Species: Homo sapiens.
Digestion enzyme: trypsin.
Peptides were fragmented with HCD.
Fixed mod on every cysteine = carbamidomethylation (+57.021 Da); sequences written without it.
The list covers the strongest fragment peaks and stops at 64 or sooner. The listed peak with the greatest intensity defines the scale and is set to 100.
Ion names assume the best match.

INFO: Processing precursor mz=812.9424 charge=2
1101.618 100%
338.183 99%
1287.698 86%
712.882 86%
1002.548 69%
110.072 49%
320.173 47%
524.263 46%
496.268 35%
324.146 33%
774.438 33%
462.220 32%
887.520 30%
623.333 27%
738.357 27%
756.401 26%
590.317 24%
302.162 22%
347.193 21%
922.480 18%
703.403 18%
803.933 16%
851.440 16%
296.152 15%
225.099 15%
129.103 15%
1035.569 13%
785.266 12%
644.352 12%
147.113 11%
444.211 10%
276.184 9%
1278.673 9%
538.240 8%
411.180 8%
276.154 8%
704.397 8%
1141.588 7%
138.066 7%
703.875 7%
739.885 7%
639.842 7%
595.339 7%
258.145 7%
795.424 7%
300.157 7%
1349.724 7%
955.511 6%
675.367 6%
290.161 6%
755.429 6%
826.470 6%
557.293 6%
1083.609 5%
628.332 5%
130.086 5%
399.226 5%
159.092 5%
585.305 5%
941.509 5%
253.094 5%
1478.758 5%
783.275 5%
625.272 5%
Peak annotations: y1 +K = 147.113, y2 +E = 276.154, y3 +A = 347.193, y4 +D = 462.220, y5 +K = 590.317, y6 +L = 703.403, y7 +A = 774.438, y8 +I = 887.520, y9 +D = 1002.548, y10 +V = 1101.618, y11 +W = 1287.698, y11++ = 644.352, y12++ +H = 712.882, y13++ +S = 756.401, b3 +LSH = 338.183, b4 +W = 524.263, b5 +V = 623.333, b6 +D = 738.357, b7 +I = 851.440, b8 +A = 922.480, b9 +L = 1035.569, b11++ +KD = 639.842, b12 +A = 1349.724, b12++ = 675.367, b13 +E = 1478.758, b13++ = 739.885, y1-H2O = 129.103, y1-NH3 = 130.086, y2-H2O = 258.145, y4-H2O = 444.211, y10-H2O = 1083.609, y12-H2O++ = 703.875, b3-H2O = 320.173, a4 = 496.268, a5 = 595.339, precursor-H2O++ = 803.933, int. SH = 225.099, int. HW-CO = 296.152, int. DIA = 300.157, int. HW = 324.146, int. VDIA = 399.226, int. SHW = 411.180, int. HWVD = 538.240, H immonium = 110.072, W immonium = 159.092
Plausible peptides:
1. LSHWVDIALKDAEK	0.99
Chemical formula: C74H117N19O22
Mass error: +5.0 ppm
Backbone bonds with an ion: 13 of 13
Protein match: tRNA:m(4)X modification enzyme TRM13 homolog (TRMT13, Q9NUP7)